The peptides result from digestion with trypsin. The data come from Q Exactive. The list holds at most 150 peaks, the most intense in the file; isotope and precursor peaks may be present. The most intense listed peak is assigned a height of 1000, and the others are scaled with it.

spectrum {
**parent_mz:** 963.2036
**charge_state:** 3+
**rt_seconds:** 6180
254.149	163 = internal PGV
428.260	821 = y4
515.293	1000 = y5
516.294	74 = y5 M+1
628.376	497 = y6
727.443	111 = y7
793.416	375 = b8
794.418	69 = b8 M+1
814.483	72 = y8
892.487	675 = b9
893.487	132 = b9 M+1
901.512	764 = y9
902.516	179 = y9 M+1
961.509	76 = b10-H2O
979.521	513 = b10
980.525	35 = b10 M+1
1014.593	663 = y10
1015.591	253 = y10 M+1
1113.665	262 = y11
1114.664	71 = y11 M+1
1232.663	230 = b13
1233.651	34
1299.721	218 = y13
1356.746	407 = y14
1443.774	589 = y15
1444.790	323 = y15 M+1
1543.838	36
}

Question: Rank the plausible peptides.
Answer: LGHAVDSIVSPGVIVSGGEVISSVLSPGVR
Posterior probability: 99%

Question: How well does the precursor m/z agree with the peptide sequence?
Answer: m/z (calc) = 963.2011; error = +2.6 ppm.

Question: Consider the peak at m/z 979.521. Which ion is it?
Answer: Identity of m/z 979.521: b10 - the first 10 residues (LGHAVDSIVS), charge 1+.